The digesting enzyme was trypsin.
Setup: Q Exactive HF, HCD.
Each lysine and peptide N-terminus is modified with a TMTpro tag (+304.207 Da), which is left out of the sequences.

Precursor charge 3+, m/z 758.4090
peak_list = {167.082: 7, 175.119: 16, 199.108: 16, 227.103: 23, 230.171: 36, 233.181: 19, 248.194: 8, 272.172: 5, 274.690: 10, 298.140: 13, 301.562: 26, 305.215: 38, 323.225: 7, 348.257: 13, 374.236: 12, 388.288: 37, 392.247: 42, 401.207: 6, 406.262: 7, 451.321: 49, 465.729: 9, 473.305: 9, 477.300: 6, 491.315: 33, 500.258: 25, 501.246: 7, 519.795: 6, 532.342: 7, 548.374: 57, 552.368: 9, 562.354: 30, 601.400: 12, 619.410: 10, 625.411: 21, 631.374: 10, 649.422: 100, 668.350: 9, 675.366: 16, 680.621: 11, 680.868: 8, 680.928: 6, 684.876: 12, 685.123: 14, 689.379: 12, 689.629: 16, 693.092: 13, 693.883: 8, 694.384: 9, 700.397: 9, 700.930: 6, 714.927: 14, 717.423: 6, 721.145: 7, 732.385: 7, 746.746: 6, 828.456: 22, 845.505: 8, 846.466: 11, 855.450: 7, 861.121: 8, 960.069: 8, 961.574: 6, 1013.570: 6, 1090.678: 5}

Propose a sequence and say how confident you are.
- SVAS(ph)S(ph)QPAKPTK | confident, 99%

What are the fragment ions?
451.321 = y1 | 552.368 = y2 | 649.422 = y3 | 625.411 = y6²⁺ | 392.247 = b1 | 491.315 = b2 | 562.354 = b3 | 680.928 = y7-NH3²⁺ | 473.305 = b2-H2O | 631.374 = b4-H3PO4 | 601.400 = internal-PAK | 305.215 = cleaved tag

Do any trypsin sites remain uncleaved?
Zero missed sites.

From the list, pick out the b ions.
b1, b2 and b3.

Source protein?
Tight junction protein 1 (Tjp1, P39447), residues 175 to 186.

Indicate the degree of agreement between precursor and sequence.
Calculated m/z: 758.4090; error: 0.0 ppm.